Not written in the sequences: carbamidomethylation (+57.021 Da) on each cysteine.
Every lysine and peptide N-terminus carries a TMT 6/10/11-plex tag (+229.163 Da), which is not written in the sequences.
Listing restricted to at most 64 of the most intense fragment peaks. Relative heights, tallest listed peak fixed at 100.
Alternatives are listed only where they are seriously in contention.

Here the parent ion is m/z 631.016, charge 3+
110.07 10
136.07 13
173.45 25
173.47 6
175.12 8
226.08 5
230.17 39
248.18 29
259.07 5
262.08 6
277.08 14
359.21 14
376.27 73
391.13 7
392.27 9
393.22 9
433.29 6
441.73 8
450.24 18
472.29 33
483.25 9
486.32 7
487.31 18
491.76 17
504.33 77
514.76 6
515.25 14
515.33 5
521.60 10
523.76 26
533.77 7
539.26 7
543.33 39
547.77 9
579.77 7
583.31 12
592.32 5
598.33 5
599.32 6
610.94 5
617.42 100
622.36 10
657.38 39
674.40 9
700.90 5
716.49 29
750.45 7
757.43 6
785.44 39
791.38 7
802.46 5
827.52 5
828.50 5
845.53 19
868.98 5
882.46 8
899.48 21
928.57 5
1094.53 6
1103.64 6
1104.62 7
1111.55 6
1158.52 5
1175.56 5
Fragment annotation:
230.17,intact tag
259.07,internal M(ox)E-H2O
262.08,internal NM(ox)
277.08,internal M(ox)E
359.21,b1
376.27,y1
391.13,internal NM(ox)E
450.24,y9^3+
472.29,b2
487.31,y2-NH3
504.33,y2
543.33,b3
617.42,y3
657.38,b4
716.49,y4
785.44,b5
827.52,y5-H2O
828.50,y5-NH3
845.53,y5
882.46,b6-NH3
899.48,b6
928.57,y6-CH4SO
1111.55,b8-CH4SO
1158.52,b8-NH3
1175.56,b8
Likeliest peptide: ELANQNM(ox)EVLQK [99%]
Calculated mass: 1890.0286 Da
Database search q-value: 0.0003
Neutral mass: 1890.026 Da
Stretches of unproven order: none

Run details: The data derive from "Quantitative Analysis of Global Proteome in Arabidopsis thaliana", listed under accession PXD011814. The material is from Arabidopsis thaliana. Experimental condition: material: seedling. Protease used: trypsin. Spectra from Q Exactive, fragmentation method HCD.